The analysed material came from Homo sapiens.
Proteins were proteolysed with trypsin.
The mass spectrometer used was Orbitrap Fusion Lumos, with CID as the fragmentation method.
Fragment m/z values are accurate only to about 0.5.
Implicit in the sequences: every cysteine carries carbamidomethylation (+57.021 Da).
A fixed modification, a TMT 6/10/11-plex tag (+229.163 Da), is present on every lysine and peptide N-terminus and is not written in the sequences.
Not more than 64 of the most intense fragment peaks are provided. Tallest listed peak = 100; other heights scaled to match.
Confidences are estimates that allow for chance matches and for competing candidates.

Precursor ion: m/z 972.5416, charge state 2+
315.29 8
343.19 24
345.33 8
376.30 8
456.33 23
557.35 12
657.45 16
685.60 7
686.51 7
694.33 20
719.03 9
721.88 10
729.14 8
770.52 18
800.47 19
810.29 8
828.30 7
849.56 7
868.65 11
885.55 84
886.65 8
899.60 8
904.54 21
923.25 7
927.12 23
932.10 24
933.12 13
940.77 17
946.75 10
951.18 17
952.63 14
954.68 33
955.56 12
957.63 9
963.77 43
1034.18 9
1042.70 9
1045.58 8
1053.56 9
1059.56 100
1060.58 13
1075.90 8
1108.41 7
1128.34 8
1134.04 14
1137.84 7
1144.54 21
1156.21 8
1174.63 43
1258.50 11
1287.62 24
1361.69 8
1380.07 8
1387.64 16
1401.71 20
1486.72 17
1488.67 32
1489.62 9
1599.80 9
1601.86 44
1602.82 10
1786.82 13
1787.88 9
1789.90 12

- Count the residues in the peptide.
  The peptide has 15 residues.

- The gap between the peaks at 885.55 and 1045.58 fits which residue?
  Here the gap is 160.03, a match for cysteine (C) with carbamidomethylation with its residue mass of 160.03.

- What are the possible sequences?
  IISNLDCVNEVIGIR
Est. probability: 0.99

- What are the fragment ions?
  - a(1), 315.29
- b(1), 343.19
- y(3), 345.33
- b(2), 456.33
- y(5), 557.35
- b(4), 657.45
- y(6), 686.51
- b(5), 770.52
- y(7), 800.47
- b(6), 885.55
- b(6) iso1, 886.65
- y(8), 899.60
- prec-H2O++, 963.77
- b(7), 1045.58
- y(9), 1059.56
- y(9) iso1, 1060.58
- b(8), 1144.54
- y(10), 1174.63
- y(11), 1287.62
- b(10), 1387.64
- y(12), 1401.71
- b(11), 1486.72
- y(13), 1488.67
- y(13) iso1, 1489.62
- b(12), 1599.80
- y(14), 1601.86
- y(14) iso1, 1602.82

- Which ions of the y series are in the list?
  y3, y5, y6, y7, y8, y9, y10, y11, y12, y13 and y14.

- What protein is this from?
  Serine/threonine-protein phosphatase 2A 65 kDa regulatory subunit A alpha isoform (PPP2R1A, P30153), residues 384 to 398 (other genes whose proteins hold it: 1).

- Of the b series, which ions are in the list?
  b1, b2, b4, b5, b6, b7, b8, b10, b11 and b12.

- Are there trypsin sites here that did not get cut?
  It has none.